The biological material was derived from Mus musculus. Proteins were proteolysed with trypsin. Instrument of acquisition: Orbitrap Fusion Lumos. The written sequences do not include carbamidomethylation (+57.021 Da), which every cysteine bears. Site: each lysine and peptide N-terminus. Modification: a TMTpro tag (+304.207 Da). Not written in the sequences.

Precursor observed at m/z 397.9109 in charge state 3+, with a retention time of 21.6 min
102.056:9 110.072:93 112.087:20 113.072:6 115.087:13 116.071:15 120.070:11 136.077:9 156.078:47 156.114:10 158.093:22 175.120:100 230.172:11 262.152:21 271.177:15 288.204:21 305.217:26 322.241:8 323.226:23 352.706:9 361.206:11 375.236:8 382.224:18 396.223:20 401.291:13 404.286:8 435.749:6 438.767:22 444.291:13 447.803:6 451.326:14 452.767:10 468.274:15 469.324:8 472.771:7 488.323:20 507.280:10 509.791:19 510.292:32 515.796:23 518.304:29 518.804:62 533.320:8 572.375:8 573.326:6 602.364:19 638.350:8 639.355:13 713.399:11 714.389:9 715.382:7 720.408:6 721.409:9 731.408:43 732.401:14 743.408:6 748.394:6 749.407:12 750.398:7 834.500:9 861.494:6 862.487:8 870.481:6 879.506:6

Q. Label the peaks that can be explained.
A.
* 175.120 = y1
* 288.204 = y2
* 401.291 = y3
* 488.323 = y4
* 602.364 = y5
* 731.408 = y6
* 352.706 = b3++
* 396.223 = b4++
* 452.767 = b5++
* 158.093 = y1-NH3
* 271.177 = y2-NH3
* 713.399 = y6-H2O
* 714.389 = y6-NH3
* 102.056 = imm. E
* 112.087 = imm. R-NH3
* 305.217 = cleaved tag

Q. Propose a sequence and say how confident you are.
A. {"RENSLLR": 0.99}

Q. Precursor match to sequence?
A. The calculated value is m/z 397.9091, and the resulting error is +4.4 ppm.

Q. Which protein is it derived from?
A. Connector enhancer of kinase suppressor of ras 2 (Cnksr2, Q80YA9), residues 464 to 470.

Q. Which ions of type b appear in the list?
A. b3, b4 and b5.